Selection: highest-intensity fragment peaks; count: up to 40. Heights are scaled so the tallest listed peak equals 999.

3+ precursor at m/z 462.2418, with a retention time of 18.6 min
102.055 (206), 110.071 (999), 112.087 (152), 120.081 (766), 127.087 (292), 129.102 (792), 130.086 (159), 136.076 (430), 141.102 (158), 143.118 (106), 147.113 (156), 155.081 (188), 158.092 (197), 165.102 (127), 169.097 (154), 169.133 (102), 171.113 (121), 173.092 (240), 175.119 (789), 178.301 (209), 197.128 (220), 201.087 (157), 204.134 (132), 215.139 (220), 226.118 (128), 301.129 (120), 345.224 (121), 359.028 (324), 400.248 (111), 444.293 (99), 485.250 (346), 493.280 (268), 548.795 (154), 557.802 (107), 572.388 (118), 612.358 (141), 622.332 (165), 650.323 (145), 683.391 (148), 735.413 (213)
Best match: RYVSGSIHYFR
Match confidence: outside chance, 30%
Identified fragments:
102.055 206 ?
110.071 999 imm. H
112.087 152 imm. R-NH3
120.081 766 imm. F
127.087 292 ?
129.102 792 ?
130.086 159 ?
136.076 430 imm. Y
141.102 158 ?
143.118 106 ?
147.113 156 ?
155.081 188 ?
158.092 197 y1-NH3
165.102 127 ?
169.097 154 ?
169.133 102 ?
171.113 121 ?
173.092 240 ?
175.119 789 y1
178.301 209 ?
197.128 220 ?
201.087 157 ?
204.134 132 ?
215.139 220 ?
226.118 128 ?
301.129 120 ?
345.224 121 ?
359.028 324 ?
400.248 111 ?
444.293 99 ?
485.250 346 y3
493.280 268 ?
548.795 154 ?
557.802 107 ?
572.388 118 ?
612.358 141 ?
622.332 165 a6
650.323 145 b6
683.391 148 ?
735.413 213 ?

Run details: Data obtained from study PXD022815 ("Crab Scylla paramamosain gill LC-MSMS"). Sampled organism(s): Scylla paramamosain. The digest was prepared with trypsin. Setup: Orbitrap Fusion Lumos, HCD.